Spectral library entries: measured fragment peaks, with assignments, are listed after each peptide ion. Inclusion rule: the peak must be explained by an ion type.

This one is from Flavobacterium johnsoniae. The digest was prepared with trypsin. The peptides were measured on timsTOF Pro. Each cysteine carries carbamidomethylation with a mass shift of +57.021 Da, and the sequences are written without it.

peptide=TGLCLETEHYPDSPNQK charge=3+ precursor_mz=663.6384
246.125 : 2 int. LC-CO
274.120 : 4 int. LC
432.190 : 5 b4
486.267 : 2 y4
545.271 : 5 b5
573.302 : 8 y5
593.761 : 6 b10-H2O++
607.771 : 4 y10++
658.296 : 3 y11++
743.325 : 2 b13-H2O++
779.366 : 16 y13++
785.371 : 14 y7
948.450 : 3 y8
1041.466 : 2 b9
1204.530 : 2 b10
1315.600 : 1 y11
1444.639 : 21 y12
1717.752 : 57 y14
1830.830 : 11 y15
1887.860 : 11 y16
1988.901 : 100 prec
Match probability: 0.99